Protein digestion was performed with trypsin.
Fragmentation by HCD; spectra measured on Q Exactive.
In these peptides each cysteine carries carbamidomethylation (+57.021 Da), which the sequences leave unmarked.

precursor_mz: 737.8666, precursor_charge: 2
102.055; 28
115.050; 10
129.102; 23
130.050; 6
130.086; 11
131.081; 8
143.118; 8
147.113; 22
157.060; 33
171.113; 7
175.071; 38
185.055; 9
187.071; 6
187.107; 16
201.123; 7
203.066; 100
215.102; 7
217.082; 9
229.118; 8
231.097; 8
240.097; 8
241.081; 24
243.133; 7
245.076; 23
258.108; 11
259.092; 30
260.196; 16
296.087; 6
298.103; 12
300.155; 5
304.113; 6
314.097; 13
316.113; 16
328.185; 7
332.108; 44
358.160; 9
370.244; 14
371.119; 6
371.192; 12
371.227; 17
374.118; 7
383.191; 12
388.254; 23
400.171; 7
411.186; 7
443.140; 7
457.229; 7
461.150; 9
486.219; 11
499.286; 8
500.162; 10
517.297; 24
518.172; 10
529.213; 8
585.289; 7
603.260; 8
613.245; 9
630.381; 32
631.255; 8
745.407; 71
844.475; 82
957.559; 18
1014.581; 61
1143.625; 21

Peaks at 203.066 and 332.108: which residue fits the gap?
Gap 129.042: glutamate (E), residue mass 129.043.

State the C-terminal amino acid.
Lysine, i.e. K.

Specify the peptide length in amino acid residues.
13 residues long.

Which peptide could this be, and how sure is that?
SDEEGLVDLEQLK - high, 99%

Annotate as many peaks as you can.
y(1) at 147.11, y(2) at 260.20, y(3) at 388.25, y(4) at 517.30, y(5) at 630.38, y(6) at 745.41, y(7) at 844.48, y(8) at 957.56, y(9) at 1014.58, y(10) at 1143.63, b(2) at 203.07, b(3) at 332.11, b(4) at 461.15, b(5) at 518.17, b(6) at 631.26, y(1)-H2O at 129.10, y(1)-NH3 at 130.09, y(3)-H2O at 370.24, y(3)-NH3 at 371.23, y(4)-H2O at 499.29, b(2)-H2O at 185.06, b(3)-H2O at 314.10, b(4)-H2O at 443.14, b(5)-H2O at 500.16, b(6)-H2O at 613.25, a(2) at 175.07, a(3) at 304.11, a(6) at 603.26, int. GL-CO at 143.12, int. GL at 171.11, int. EG at 187.07, int. VD-CO at 187.11, int. DL-CO at 201.12, int. VD at 215.10, int. DE-CO at 217.08, int. DL at 229.12, int. EE-CO at 231.10, int. EQ-H2O at 240.10, int. EE-H2O at 241.08, int. LE at 243.13, int. DE at 245.08, int. EQ at 258.11, int. EE at 259.09, int. EEG-H2O at 298.10, int. EGL at 300.16, int. EEG at 316.11, int. LVD at 328.19, int. DLE at 358.16, int. LEQ at 371.19, int. DEE at 374.12, int. VDLE at 457.23, int. DLEQ at 486.22, imm(E) at 102.06

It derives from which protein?
Probable glycine dehydrogenase (decarboxylating) subunit 2 (gcvPB, B5Y9D3, Coprothermobacter proteolyticus), residues 183 to 195.

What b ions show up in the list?
b2, b3, b4, b5 and b6.